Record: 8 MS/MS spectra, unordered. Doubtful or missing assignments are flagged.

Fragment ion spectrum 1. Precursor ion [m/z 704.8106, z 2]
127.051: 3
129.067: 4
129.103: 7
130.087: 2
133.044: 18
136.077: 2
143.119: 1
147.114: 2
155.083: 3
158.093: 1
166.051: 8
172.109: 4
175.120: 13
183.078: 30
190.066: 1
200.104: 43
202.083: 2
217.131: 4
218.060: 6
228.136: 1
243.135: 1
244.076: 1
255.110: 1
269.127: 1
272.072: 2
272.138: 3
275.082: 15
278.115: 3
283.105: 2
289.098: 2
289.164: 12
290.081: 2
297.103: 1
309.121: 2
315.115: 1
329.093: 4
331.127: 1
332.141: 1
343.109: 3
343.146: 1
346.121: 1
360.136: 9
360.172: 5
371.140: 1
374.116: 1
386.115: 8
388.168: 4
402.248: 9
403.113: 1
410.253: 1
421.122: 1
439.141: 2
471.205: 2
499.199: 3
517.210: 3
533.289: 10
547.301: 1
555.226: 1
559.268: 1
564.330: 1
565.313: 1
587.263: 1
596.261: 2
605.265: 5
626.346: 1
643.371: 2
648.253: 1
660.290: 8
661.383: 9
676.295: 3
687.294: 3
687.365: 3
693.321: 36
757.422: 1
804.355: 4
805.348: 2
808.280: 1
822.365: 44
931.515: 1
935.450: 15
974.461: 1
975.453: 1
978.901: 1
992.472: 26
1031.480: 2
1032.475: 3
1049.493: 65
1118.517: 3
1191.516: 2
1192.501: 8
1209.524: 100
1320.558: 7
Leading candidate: AQC[+57.0215]GGLEC[+57.0215]MLNR
Reliability: 0.99
Annotation:
133.044  Imm-C(cam)
158.093  y1-NH3
172.109  a2
175.120  y1
183.078  b2-NH3
190.066  internal-C[+57.0215]G-CO
200.104  b2
218.060  internal-C[+57.0215]G
228.136  internal-LN
243.135  internal-LE
272.072  internal-EC[+57.0215]-H2O
272.138  y2-NH3
275.082  internal-C[+57.0215]GG
289.098  internal-QC[+57.0215]
289.164  y2
290.081  internal-EC[+57.0215]
332.141  a3
343.109  b3-NH3
346.121  internal-QC[+57.0215]G
360.136  b3
388.168  internal-C[+57.0215]GGL
402.248  y3
403.113  internal-EC[+57.0215]M-H2O
421.122  internal-EC[+57.0215]M
533.289  y4
559.268  a6
587.263  b6
596.261  y10-H2O++
605.265  y10++
660.290  y11-H2O++
676.295  y5-NH3
693.321  y5
804.355  y6-H2O
822.365  y6
935.450  y7
974.461  y8-H2O
975.453  y8-NH3
992.472  y8
1031.480  y9-H2O
1032.475  y9-NH3
1049.493  y9
1191.516  y10-H2O
1192.501  y10-NH3
1209.524  y10
1320.558  y11-NH3

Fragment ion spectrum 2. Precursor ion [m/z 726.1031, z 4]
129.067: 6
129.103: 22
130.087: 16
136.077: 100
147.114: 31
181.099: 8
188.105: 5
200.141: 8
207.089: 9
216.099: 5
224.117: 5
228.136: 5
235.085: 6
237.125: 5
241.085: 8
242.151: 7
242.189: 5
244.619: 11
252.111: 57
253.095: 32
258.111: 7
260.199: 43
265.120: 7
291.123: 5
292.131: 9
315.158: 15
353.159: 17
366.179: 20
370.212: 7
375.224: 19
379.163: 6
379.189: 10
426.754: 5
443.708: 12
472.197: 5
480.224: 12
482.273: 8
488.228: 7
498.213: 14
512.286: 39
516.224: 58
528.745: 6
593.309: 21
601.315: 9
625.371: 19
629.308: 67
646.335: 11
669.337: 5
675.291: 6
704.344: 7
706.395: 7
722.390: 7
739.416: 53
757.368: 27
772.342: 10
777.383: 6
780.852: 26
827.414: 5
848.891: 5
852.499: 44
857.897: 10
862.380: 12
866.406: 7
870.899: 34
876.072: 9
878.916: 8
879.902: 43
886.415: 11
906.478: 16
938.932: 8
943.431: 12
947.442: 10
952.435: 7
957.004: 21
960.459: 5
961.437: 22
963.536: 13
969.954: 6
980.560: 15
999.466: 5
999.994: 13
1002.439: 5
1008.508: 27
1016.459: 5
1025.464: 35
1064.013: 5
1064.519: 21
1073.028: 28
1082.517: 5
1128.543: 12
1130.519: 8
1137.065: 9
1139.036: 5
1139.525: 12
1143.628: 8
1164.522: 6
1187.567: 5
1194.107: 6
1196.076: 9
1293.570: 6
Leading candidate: HNTYLQECTGQREPTYQLNIHDIK
Reliability: 0.99
Annotation:
129.103  y1-H2O
130.087  y1-NH3
136.077  Imm-Y
147.114  y1
188.105  internal-NT-CO
200.141  internal-LN-CO
216.099  internal-NT
224.117  a2
228.136  internal-LN
235.085  b2-NH3
237.125  internal-TY-CO
242.151  internal-LQ
242.189  y2-H2O
252.111  b2
253.095  internal-HD
258.111  internal-QE
260.199  y2
265.120  internal-TY
292.131  internal-YQ
315.158  b5++
353.159  b3
366.179  internal-IHD
370.212  y6++
375.224  y3
379.163  internal-NTY
379.189  b6++
426.754  y7++
443.708  b7++
480.224  internal-NIHD
482.273  y8-NH3++
488.228  a4
498.213  b4-H2O
512.286  y4
516.224  b4
601.315  a5
625.371  y5
629.308  b5
722.390  y6-NH3
739.416  y6
757.368  b6
772.342  b13-NH3++
780.852  b13++
852.499  y7
870.899  b15-H2O++
879.902  b15++
886.415  b7
906.478  y15++
952.435  b16-H2O++
957.004  y16++
961.437  b16++
963.536  y8-NH3
980.560  y8
999.994  y17-NH3++
1008.508  y17++
1016.459  b17-H2O++
1025.464  b17++
1064.519  y18-NH3++
1073.028  y18++
1128.543  y19-NH3++
1130.519  b19-NH3++
1137.065  y19++
1139.036  b19++
1143.628  y9

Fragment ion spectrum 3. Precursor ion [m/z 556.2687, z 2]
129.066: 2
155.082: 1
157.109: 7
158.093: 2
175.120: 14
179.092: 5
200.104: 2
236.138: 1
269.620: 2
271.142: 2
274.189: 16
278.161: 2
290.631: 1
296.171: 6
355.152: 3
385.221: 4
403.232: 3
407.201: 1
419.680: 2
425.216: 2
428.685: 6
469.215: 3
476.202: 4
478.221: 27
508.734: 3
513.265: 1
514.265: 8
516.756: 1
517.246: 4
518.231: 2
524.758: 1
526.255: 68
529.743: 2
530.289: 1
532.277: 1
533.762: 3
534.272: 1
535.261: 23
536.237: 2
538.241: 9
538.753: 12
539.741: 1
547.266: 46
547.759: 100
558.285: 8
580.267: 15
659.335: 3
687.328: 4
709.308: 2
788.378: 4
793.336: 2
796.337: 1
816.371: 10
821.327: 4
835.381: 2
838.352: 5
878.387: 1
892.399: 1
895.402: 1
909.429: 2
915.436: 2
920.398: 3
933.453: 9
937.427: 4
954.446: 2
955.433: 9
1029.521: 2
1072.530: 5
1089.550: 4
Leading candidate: unidentified

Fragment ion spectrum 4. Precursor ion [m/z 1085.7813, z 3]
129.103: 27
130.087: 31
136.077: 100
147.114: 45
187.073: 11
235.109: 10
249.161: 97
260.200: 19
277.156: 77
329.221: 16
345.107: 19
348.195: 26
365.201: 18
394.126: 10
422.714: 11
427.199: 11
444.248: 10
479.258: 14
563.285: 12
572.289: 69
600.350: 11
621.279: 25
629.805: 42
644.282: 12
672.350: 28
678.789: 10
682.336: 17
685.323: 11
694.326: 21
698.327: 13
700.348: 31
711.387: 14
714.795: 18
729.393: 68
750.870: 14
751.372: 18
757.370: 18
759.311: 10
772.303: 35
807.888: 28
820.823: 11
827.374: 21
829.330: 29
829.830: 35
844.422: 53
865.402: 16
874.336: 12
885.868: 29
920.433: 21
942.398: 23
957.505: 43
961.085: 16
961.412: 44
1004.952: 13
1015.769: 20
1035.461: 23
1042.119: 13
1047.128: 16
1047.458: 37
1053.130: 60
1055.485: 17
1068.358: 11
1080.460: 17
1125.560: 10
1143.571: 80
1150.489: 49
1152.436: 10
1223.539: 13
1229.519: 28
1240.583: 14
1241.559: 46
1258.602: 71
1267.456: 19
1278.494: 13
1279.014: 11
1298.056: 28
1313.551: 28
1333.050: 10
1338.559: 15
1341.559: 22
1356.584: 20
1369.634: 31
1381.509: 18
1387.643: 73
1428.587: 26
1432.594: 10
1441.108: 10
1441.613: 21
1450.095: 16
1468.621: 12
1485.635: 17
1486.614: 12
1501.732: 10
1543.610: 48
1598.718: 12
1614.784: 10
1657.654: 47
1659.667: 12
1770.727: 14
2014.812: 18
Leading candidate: LYAQSHGYDDYDDNLEDGEIDERDS[+79.9663]LK
Reliability: 0.99
Annotation:
129.103  y1-H2O
130.087  y1-NH3
136.077  Imm-Y
147.114  y1
187.073  internal-GE
235.109  internal-YA
249.161  a2
260.200  y2
277.156  b2
329.221  y3-H3PO4
345.107  internal-DDN
348.195  b3
365.201  y6-H3PO4++
394.126  internal-YDD
422.714  y7-H3PO4++
427.199  y3
444.248  y4-H3PO4
479.258  y8-H3PO4++
563.285  b5
572.289  y10-H3PO4++
600.350  y5-H3PO4
621.279  y10++
629.805  y11-H3PO4++
672.350  a6
678.789  y11++
682.336  b6-H2O
694.326  y12-H3PO4++
698.327  y5
700.348  b6
714.795  b12++
729.393  y6-H3PO4
750.870  y13-H3PO4++
751.372  y13-H3PO4++ M+1
757.370  b7
772.303  b13++
807.888  y14-H3PO4++
820.823  b14-NH3++
827.374  y6
829.330  b14++
829.830  b14++ M+1
844.422  y7-H3PO4
865.402  y15-H3PO4++
885.868  b15++
920.433  b8
942.398  y7
957.505  y8-H3PO4
1035.461  b9
1053.130  prec-H3PO4+++
1055.485  y8
1143.571  y10-H3PO4
1150.489  b10
1223.539  y10-H2O
1229.519  y21-H3PO4++
1241.559  y10
1258.602  y11-H3PO4
1278.494  y21++
1298.056  y22-H3PO4++
1313.551  b11
1338.559  y11-H2O
1341.559  y23-H3PO4++
1356.584  y11
1387.643  y12-H3PO4
1428.587  b12
1441.108  y25-H3PO4++
1441.613  y25-H3PO4++ M+1
1485.635  y12
1543.610  b13
1598.718  y13
1614.784  y14-H3PO4
1657.654  b14
1770.727  b15
2014.812  b17

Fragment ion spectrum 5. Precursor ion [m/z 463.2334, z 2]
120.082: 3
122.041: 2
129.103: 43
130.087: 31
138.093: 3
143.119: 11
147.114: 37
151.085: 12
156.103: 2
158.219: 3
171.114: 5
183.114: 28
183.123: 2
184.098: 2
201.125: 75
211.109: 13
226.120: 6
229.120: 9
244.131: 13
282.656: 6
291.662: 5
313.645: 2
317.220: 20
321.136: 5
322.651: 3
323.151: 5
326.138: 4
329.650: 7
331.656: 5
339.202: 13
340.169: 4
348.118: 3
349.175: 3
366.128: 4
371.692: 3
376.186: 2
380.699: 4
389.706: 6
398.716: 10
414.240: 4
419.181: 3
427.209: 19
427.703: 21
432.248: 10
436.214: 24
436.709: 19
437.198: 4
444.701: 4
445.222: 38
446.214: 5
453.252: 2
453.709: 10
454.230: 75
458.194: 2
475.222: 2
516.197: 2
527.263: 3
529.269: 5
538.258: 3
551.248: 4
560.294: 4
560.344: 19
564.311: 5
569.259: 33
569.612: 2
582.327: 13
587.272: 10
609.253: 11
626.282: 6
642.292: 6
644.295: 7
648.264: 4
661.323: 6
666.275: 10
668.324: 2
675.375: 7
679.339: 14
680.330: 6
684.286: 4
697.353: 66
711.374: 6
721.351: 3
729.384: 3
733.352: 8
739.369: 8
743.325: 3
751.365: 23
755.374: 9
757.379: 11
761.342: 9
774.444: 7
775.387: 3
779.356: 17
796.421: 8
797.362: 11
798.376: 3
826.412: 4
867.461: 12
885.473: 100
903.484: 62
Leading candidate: EVDKDGLK with a sodium ion in place of a proton (+21.982 Da); the site is not settled
Reliability: 0.90
Annotation:
129.103  y1-H2O
130.087  y1-NH3
147.114  y1
201.125  a2
211.109  b2-H2O
229.120  b2
317.220  y3
348.118  b3-H2O
366.128  b3
389.706  y7-H2O++
398.716  y7++
414.240  y4-H2O
432.248  y4
454.230  prec-H2O++
560.344  y5
609.253  b5
648.264  b6-H2O
666.275  b6
679.339  y6-H2O
680.330  y6-NH3
697.353  y6
751.365  a7
761.342  b7-H2O
779.356  b7
796.421  y7

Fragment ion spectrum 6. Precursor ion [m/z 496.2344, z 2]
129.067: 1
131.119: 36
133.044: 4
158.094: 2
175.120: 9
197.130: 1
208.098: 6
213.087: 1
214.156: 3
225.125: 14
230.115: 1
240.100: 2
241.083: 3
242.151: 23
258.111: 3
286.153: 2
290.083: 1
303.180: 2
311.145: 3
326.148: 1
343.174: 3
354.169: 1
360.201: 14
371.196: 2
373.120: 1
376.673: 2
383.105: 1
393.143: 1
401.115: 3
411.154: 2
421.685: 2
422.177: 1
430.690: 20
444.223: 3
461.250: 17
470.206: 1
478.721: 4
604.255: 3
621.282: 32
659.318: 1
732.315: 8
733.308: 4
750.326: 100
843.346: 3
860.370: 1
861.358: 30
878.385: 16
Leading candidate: LQEC[+57.0215]TGQR
Reliability: 0.99
Annotation:
133.044  Imm-C(cam)
158.094  y1-NH3
175.120  y1
214.156  a2
225.125  b2-NH3
230.115  internal-QE-CO
240.100  internal-QE-H2O
242.151  b2
258.111  internal-QE
286.153  y2-NH3
290.083  internal-EC[+57.0215]
303.180  y2
311.145  y5++
343.174  y3-NH3
354.169  b3-NH3
360.201  y3
371.196  b3
430.690  y7-H2O++
444.223  y4-NH3
461.250  y4
604.255  y5-NH3
621.282  y5
732.315  y6-H2O
750.326  y6
860.370  y7-H2O
861.358  y7-NH3
878.385  y7

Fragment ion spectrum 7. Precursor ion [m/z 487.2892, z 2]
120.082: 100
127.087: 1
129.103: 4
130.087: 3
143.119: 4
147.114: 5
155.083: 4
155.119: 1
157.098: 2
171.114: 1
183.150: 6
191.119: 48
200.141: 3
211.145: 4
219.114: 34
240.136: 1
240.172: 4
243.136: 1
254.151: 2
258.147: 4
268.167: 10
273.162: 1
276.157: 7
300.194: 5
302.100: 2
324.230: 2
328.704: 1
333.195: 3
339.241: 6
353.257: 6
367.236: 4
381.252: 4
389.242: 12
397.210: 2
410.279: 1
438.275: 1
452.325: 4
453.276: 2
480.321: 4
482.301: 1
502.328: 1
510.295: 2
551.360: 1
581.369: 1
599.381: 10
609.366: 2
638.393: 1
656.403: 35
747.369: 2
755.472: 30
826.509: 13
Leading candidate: FAVGPIIEK
Reliability: 0.99
Annotation:
120.082  Imm-F
127.087  internal-GP-CO
129.103  y1-H2O
130.087  y1-NH3
143.119  internal-AV-CO
147.114  y1
155.083  internal-GP
157.098  internal-VG
171.114  internal-AV
183.150  internal-PI-CO
191.119  a2
211.145  internal-PI
219.114  b2
243.136  internal-IE
254.151  internal-VGP
258.147  y2-H2O
268.167  internal-GPI
276.157  y2
300.194  y5++
324.230  internal-PII
328.704  y6++
367.236  internal-VGPI
381.252  internal-GPII
389.242  y3
453.276  internal-PIIE
502.328  y4
581.369  y5-H2O
599.381  y5
638.393  y6-H2O
656.403  y6
755.472  y7
826.509  y8

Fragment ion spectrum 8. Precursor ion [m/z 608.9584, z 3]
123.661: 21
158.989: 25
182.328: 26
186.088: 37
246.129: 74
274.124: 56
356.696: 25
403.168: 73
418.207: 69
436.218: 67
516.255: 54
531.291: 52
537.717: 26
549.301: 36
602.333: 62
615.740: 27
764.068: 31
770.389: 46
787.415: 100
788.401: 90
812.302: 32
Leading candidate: not identified

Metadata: Proteins were proteolysed with trypsin. Instrument: Orbitrap Exploris 480 (fragmentation by HCD).